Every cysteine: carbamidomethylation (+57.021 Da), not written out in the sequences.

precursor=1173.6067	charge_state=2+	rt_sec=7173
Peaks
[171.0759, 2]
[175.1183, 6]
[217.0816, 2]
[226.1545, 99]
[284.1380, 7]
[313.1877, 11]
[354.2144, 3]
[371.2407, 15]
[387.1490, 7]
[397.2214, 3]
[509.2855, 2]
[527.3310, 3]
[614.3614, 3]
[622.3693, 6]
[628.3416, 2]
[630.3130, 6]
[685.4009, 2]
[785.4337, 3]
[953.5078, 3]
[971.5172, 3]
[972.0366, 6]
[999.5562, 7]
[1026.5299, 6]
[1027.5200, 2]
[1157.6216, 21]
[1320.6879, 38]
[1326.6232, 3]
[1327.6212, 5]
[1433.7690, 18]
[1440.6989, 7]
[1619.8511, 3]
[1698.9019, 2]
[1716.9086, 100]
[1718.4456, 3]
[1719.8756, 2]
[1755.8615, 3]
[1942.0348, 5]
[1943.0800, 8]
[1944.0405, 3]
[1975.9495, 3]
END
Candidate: SETSPKPWIYGTSNLASGVPVR - 99%
Molecular formula: C105H164N28O33 | Theoretical neutral mass: 2345.2016 Da | Bond coverage: 13 of 21 | From protein: Immunoglobulin kappa variable 4-53 (Igkv4-53, A0A0G2JFC6) | Protein positions: 63-84 | Measured neutral mass: 2345.199 Da
Marked peaks: 175.1183 (y1 +R); 371.2407 (y3 +PV); 527.3310 (y5 +GV); 614.3614 (y6 +S); 685.4009 (y7 +A); 999.5562 (y10 +SNL); 1157.6216 (y12 +GT); 1320.6879 (y13 +Y); 1433.7690 (y14 +I); 1619.8511 (y15 +W); 1716.9086 (y16 +P); 1942.0348 (y18 +PK); 971.5172 (y18²⁺); 217.0816 (b2 +SE); 630.3130 (b6); 1026.5299 (b9 +PWI); 1975.9495 (b19); 354.2144 (y3-NH3); 1698.9019 (y16-H2O); 387.1490 (b4-H2O); 226.1545 (internal PK); 284.1380 (internal PW); 313.1877 (internal SPK); 397.2214 (internal PWI); 509.2855 (internal PKPW); 622.3693 (internal PKPWI); 785.4337 (internal PKPWIY)

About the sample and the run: The sample originates from Mus musculus. Whole brain lysate pretreated with GDP or GTPγS; anti-Gαo or control IgG crosslinked-bead IP; short SDS-PAGE gel plug, in-gel trypsin digestion; nanoACQUITY UPLC C18, Q Exactive Plus DDA HCD. Conditions of this sample: material: whole brain lysate immunoprecipitate; treatment: anti-Gαo IP, GTPγS; dose: 100 µM nucleotide; extract: gel plug in-gel tryptic digest. The sample was digested using trypsin. Recorded on Q Exactive Plus.